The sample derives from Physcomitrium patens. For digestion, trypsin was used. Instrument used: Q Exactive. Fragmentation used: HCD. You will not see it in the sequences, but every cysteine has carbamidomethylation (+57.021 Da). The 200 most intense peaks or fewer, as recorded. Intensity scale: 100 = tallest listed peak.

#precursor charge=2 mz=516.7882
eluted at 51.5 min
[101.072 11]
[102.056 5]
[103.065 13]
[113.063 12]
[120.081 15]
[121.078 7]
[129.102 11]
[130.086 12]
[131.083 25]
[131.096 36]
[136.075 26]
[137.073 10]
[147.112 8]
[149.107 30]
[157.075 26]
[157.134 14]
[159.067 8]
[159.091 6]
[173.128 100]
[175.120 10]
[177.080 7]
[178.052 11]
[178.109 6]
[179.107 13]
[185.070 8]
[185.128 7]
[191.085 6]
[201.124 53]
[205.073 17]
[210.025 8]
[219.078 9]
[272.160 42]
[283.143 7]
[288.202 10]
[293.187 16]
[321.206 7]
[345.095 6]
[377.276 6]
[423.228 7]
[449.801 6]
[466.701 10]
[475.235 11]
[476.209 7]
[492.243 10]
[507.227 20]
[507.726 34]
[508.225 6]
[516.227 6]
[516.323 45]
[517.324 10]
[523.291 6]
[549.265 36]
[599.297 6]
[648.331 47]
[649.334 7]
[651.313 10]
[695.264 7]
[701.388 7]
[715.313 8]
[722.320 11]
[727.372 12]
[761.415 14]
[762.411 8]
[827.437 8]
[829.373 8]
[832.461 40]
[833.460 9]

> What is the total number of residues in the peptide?
The peptide is 12 residues long.

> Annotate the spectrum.
y1 +K at 147.112 | y6 at 492.243 | y7 +G at 549.265 | y8 +V at 648.331 | y9 +I at 761.415 | y10 +A at 832.461 | b2 +TV at 201.124 | b3 +A at 272.160 | y1-H2O at 129.102 | y1-NH3 at 130.086 | a2 at 173.128 | y8 isotope at 649.334 | y10 isotope at 833.460

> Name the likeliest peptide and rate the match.
1. TVAIVGGSGSGK (99%)

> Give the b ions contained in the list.
b2 and b3.

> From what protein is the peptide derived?
Uncharacterized protein (LOC112280060, A9S010), residues 454 to 465; the same sequence is also encoded elsewhere (other genes: 1).